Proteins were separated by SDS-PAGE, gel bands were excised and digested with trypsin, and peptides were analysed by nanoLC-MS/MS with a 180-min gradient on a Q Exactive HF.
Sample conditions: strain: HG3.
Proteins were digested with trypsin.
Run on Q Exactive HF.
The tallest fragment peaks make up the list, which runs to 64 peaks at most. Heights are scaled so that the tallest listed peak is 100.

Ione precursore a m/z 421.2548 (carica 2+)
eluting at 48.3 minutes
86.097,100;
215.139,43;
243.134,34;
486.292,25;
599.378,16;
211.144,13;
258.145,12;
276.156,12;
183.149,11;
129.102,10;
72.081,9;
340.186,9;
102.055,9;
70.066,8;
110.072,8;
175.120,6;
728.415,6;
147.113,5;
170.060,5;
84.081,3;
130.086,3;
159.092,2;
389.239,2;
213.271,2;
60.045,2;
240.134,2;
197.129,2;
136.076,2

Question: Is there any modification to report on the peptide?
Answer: No.

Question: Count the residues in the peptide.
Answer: Residue count: 7.

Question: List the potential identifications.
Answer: LELPIEK [99%]

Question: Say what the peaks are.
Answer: [(70.07, "imm P"), (84.08, "imm K-NH3"), (86.10, "imm L/I"), (102.06, "imm E"), (129.10, "y1-H2O"), (130.09, "y1-NH3"), (147.11, "y1"), (183.15, "internal LP-CO"), (211.14, "internal LP"), (215.14, "a2"), (243.13, "b2"), (258.15, "y2-H2O"), (276.16, "y2"), (340.19, "internal ELP"), (389.24, "y3"), (486.29, "y4"), (599.38, "y5"), (728.42, "y6")]

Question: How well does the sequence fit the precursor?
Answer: From the calculated m/z, 421.2551, an error of -0.7 ppm follows.